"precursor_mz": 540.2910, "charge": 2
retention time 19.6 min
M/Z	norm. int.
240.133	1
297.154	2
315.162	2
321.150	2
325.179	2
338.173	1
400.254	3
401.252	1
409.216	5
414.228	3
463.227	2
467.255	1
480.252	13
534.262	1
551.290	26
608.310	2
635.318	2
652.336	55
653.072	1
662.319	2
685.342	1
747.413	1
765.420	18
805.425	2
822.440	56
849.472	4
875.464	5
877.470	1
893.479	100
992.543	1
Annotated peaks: {"y3+ +AYR": 409.22, "y4+ +A": 480.25, "y5+ +A": 551.29, "y6+ +T": 652.34, "y7+ +L": 765.42, "y8+ +G": 822.44, "y9+ +A": 893.48, "y10+ +V": 992.54, "b4+": 315.16, "y2-NH3+": 321.15, "y4-NH3+": 463.23, "y5-NH3+": 534.26, "y7-H2O+": 747.41, "y9-H2O+": 875.46, "b3-H2O+": 240.13, "b4-H2O+": 297.15}
Top hit: SVAGLTAAAYR [almost certain]
Modifications: none
Calculated mass: 1078.5771 Da
Precursor error: -8.9 ppm
Matched intensity: 92%
Bond coverage: 8 of 10
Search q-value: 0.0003
Organism: Homo sapiens
Order not fixed by the main ion series: A9-R11

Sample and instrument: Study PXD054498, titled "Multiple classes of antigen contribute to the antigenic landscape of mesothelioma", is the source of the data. Taxonomy: Homo sapiens. Sample conditions: material: pleural effusion cells; clinical group: epithelioid malignant pleural mesothelioma; extract: HLA class I peptides (W6/32 immunoprecipitation). Measurement was carried out with no protease digestion. The instrument used was Bruker Daltonics timsTOF series.